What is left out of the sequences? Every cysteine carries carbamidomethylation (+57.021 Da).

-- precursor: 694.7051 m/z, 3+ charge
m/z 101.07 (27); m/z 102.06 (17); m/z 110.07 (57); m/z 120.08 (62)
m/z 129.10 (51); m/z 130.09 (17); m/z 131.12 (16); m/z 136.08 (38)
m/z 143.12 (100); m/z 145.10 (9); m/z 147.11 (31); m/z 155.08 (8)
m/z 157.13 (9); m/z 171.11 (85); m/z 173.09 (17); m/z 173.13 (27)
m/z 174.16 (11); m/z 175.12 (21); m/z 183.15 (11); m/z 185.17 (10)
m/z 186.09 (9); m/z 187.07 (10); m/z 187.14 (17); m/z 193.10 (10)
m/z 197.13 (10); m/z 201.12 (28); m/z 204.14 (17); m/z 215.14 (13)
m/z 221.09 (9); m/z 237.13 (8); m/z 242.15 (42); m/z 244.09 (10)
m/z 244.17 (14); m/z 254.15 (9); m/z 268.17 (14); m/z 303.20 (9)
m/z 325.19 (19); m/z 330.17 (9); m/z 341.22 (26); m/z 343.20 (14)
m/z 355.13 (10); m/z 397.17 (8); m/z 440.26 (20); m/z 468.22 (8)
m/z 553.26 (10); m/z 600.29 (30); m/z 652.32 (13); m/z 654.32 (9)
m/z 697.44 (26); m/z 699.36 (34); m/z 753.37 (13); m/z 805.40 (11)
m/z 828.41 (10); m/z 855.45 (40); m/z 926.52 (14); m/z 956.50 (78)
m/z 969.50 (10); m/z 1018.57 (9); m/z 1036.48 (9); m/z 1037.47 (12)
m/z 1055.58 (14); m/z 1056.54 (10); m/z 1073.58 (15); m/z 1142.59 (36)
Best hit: AVATLQGEGLSVTGVVCHVGK 99%
Chemical formula: C89H152N26O29S
Share of listed intensity explained: 68%
Neutral mass: 2081.093 Da
Residues whose order the peaks leave open: A1-V2, L5-L10, G14-V15
Peak assignments: y1 (147.11), y2 (204.14), y3 (303.20), y4 (440.26), y5 (600.29), y6 (699.36), y8 (855.45), y9 (956.50), y10 (1055.58), y11 (1142.59), b2 (171.11), b3 (242.15), b4 (343.20), y1-H2O (129.10), y1-NH3 (130.09), y16-NH3++ (805.40), b4-H2O (325.19), b8-NH3 (753.37), a2 (143.12), internal AT-CO (145.10), internal AT-H2O (155.08), internal AT (173.09), internal LS-CO (173.13), internal QG (186.09), internal GE (187.07), internal TL-CO (187.14), internal TL-H2O (197.13), internal LS (201.12), internal TL (215.14), internal HV (237.13), internal GEG (244.09), Q immonium (101.07), E immonium (102.06), H immonium (110.07)

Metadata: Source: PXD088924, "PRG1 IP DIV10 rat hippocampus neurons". Taxonomy: Rattus norvegicus. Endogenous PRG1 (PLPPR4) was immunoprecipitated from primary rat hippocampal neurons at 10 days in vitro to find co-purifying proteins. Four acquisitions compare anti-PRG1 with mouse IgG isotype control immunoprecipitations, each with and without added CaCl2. Sample details: material: primary hippocampal neurons, immunoprecipitate; time: 10 days in vitro. Cleavage enzyme: trypsin. Analysis was carried out on Q Exactive HF-X. Charge deconvolution was applied to those fragments whose charge was readable.